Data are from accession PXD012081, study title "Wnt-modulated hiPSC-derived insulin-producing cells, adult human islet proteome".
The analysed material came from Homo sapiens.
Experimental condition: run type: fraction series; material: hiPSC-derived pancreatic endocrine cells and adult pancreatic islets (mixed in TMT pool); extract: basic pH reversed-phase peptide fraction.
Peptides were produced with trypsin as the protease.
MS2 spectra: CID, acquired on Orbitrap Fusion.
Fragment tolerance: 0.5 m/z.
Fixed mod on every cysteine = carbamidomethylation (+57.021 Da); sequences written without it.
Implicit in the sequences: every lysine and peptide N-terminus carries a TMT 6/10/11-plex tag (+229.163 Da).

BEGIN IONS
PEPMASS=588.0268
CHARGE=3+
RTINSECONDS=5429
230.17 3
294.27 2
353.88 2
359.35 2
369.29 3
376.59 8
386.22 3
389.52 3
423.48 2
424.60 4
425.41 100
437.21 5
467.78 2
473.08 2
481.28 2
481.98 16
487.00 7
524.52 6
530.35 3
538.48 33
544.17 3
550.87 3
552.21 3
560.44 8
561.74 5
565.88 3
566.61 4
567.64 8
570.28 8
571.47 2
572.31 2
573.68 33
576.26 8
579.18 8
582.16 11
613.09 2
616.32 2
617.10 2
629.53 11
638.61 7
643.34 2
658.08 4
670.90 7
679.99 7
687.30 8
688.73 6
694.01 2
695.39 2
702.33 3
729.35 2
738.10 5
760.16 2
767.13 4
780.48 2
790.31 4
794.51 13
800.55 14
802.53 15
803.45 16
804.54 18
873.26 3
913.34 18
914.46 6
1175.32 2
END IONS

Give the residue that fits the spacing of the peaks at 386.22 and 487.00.
The distance between the peaks is 100.78, which fits the residue mass of threonine (T), 101.05.

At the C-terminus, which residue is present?
Arginine, written R.

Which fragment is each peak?
386.22 -> y3, 487.00 -> y4, 687.30 -> y6, 800.55 -> y7, 913.34 -> y8, 425.41 -> b3++, 481.98 -> b4++, 538.48 -> b5++, 688.73 -> b8++, 794.51 -> b10++, 629.53 -> b7-H2O++, 582.16 -> parent-H2O+++, 914.46 -> y8 isotope

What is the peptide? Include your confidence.
KFDILVTTPNR
Estimated confidence: 0.99